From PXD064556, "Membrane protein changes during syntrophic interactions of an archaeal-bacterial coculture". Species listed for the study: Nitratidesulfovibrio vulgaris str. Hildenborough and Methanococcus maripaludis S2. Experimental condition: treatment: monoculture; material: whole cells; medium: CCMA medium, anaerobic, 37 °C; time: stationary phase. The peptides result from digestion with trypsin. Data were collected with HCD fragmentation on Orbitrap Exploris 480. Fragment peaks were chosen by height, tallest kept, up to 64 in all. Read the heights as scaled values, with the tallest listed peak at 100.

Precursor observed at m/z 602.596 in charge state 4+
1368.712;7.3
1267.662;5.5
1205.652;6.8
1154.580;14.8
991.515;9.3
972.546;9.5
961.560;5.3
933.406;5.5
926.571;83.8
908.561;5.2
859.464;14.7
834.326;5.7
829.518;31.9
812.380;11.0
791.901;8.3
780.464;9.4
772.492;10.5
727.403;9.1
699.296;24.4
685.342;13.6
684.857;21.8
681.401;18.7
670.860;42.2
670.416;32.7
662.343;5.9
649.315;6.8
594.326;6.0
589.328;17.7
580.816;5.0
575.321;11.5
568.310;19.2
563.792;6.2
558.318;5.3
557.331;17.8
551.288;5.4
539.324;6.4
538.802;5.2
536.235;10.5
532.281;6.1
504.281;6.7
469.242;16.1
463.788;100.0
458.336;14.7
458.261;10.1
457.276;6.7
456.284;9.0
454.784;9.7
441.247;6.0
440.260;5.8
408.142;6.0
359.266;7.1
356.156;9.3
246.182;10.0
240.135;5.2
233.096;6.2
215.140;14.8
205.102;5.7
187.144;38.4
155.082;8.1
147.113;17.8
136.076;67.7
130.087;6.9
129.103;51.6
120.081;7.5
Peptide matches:
1) TLKDVIKDEYYIPGSNIVIVK, 99%
Elemental formula: C112H183N25O33
Intensity explained: 67%
Bond coverage: 14 of 20
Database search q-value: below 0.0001
Source protein: UPF0288 protein MMP0154 (MMP0154, Q6M0W4)
Protein positions: 14-34
Neutral mass: 2406.355 Da
Peak identities: y(1)-18 at 129.10; y(1)-17 at 130.09; imm(Y) at 136.08; y(1) at 147.11; internal PG at 155.08; a(2) at 187.14; b(2) at 215.14; y(2) at 246.18; internal PGSN at 356.16; y(3) at 359.27; internal DEY at 408.14; y(9)-18^2 at 454.78; internal LKDV at 456.28; b(8)^2 at 457.28; b(4) at 458.26; y(4) at 458.34; y(9)^2 at 463.79; internal PGSNI at 469.24; internal KDEY at 536.24; b(5)-18 at 539.32; b(5) at 557.33; internal PGSNIV at 568.31; b(10)-18^2 at 594.33; b(6) at 670.42; b(11)^2 at 684.86; y(7) at 772.49; y(8) at 829.52; y(9)-18 at 908.56; y(9) at 926.57; b(10) at 1205.65; b(11) at 1368.71